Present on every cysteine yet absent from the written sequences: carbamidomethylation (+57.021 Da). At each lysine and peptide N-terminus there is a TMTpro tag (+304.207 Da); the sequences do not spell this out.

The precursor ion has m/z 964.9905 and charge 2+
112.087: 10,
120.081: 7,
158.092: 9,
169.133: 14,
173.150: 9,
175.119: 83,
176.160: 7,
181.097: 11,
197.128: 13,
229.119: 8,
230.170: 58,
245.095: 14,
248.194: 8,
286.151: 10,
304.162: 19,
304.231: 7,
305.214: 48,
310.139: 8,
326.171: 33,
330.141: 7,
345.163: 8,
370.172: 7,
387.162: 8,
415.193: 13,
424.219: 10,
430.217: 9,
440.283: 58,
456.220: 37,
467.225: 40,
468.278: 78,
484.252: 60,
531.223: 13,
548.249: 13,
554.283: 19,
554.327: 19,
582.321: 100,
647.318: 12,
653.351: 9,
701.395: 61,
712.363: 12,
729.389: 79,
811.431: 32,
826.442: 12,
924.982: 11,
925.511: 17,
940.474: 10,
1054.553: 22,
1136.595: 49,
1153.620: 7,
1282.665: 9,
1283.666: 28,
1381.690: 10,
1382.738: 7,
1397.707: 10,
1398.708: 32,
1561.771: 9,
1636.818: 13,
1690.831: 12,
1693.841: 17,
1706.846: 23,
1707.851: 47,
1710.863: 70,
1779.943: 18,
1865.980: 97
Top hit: YNFPVEVEVPM(+15.99)ER, confident
Molecular formula: C81[13C]7H134N18[15N]2O26S
Error: -0.5 ppm
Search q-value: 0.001
Protein: DNA-dependent protein kinase catalytic subunit (PRKDC, P78527)
Position in protein: 1988-2000
Species: Homo sapiens
Observed mass: 1927.966 Da
Order not shown by the fragments: P10-M11
Peak labels: y1 (175.12), y2 (304.16), y4 (548.25), y5 (647.32), b1 (468.28), b2 (582.32), b3 (729.39), b4 (826.44), b5 (925.51), b6 (1054.55), b7 (1153.62), b8 (1282.67), y1-NH3 (158.09), y2-H2O (286.15), y4-CH4SO (484.25), y4-NH3 (531.22), y7-CH4SO (811.43), y8-CH4SO (940.47), y11-CH4SO (1283.67), y12-CH4SO (1397.71), b3-NH3 (712.36), b7-NH3 (1136.60), a1 (440.28), a2 (554.33), a3 (701.40), PV-CO internal (169.13), PV internal (197.13), VE internal (229.12), PM(+15.99) internal (245.10), PVE internal (326.17), PVEVE internal (554.28), PVEVEV internal (653.35), imm. R-NH3 (112.09), imm. F (120.08), whole tag (305.21)

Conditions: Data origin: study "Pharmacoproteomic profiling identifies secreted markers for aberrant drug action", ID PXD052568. Organism of origin: Homo sapiens. Experimental condition: strain: HepaRG. Digestion protease: trypsin.